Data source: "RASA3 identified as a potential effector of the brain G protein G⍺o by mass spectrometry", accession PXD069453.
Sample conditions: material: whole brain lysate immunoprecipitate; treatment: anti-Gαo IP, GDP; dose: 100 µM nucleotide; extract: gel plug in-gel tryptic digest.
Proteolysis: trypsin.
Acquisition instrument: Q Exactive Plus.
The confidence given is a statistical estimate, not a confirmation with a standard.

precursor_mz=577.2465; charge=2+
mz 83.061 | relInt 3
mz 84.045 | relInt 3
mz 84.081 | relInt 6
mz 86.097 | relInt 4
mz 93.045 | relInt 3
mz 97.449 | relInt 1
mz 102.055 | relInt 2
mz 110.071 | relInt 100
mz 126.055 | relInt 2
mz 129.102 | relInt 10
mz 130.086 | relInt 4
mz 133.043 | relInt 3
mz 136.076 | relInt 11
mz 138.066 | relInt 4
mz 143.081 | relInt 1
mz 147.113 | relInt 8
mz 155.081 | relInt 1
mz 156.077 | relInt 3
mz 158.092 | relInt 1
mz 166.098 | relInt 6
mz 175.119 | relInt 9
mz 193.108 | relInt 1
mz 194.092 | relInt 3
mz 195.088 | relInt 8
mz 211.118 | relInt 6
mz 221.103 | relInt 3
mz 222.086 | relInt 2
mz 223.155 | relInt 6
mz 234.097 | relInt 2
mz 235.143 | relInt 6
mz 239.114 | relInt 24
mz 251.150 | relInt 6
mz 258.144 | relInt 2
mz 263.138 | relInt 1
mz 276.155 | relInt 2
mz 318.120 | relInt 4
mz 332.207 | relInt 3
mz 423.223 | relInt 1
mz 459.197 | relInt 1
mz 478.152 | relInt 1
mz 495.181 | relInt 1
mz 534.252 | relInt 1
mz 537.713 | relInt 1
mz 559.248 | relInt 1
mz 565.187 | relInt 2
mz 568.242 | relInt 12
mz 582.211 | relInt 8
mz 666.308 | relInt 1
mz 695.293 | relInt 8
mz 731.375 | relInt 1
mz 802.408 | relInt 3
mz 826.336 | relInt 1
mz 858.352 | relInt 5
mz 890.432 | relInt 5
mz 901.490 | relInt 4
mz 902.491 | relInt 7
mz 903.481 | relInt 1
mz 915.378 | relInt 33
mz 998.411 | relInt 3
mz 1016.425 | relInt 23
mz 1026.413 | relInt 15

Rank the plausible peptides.
- HTGYLSC[Carbamidomethyl]C[Carbamidomethyl]R [99%]

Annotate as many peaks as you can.
86.097 is immonium L/I; 110.071 is immonium H; 133.043 is immonium C(cam); 136.076 is immonium Y; 158.092 is y1-NH3; 175.119 is y1; 211.118 is a2; 221.103 is b2-H2O; 239.114 is b2; 318.120 is y2-NH3; 459.197 is b4; 478.152 is y3-NH3; 495.181 is y3; 565.187 is y4-NH3; 568.242 is precursor-H2O^2; 582.211 is y4; 695.293 is y5; 858.352 is y6; 915.378 is y7; 998.411 is y8-H2O; 1016.425 is y8

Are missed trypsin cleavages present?
Missed sites: 0.

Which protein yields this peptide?
Guanine nucleotide-binding protein G(I)/G(S)/G(T) subunit beta-2 (Gnb2, P62880), residues 142 to 150 (shared; other genes: 3).